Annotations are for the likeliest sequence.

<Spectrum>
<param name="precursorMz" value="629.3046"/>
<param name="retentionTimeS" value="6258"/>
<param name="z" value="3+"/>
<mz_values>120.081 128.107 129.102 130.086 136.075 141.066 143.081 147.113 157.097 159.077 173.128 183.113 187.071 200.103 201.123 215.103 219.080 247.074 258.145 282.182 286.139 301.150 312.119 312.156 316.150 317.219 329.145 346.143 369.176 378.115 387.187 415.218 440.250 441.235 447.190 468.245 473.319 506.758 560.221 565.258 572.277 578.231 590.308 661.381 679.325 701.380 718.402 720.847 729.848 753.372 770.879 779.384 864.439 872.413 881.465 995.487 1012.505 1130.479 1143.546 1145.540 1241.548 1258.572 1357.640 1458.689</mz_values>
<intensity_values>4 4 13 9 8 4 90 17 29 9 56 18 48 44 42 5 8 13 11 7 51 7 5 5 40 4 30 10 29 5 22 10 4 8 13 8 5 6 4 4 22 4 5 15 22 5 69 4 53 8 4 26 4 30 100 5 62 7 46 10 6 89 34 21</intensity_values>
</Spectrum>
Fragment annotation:
129.102	y1-H2O
130.086	y1-NH3
136.075	immonium Y
143.081	b1
147.113	y1
159.077	int. GE-CO
173.128	int. VT-CO
183.113	int. VT-H2O
187.071	int. GE
200.103	b2
201.123	int. VT
215.103	int. VD
219.080	int. DM-CO
247.074	int. DM
286.139	int. GEV
301.150	a3
316.150	int. TVD
317.219	y3
329.145	b3
346.143	int. VDM
378.115	int. DMM
387.187	int. GEVT
415.218	int. VTVD
441.235	y8^2+
447.190	int. TVDM
473.319	y4
506.758	y9^2+
572.277	y10^2+
661.381	y6
679.325	y12^2+
701.380	y7-NH3
718.402	y7
720.847	y13-H2O^2+
729.848	y13^2+
779.384	y14^2+
864.439	y8-NH3
872.413	y16^2+
881.465	y8
995.487	y9-NH3
1012.505	y9
1143.546	y10
1241.548	y11-NH3
1258.572	y11
1357.640	y12
1458.689	y13
Best match: (+43.01)-VGEVTVDMMYGGMRGIK, 75%

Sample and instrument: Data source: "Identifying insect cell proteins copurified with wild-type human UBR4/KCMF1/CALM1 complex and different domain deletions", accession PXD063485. The sample analysed here came from Trichoplusia ni. Conditions of this sample: strain: High Five cells; material: purified recombinant human UBR4/KCMF1/CALM1 complex with copurified insect proteins; extract: HisTrap affinity and size-exclusion purification. Protease for the digest: trypsin. Instrument and fragmentation method: Orbitrap Exploris 480, HCD.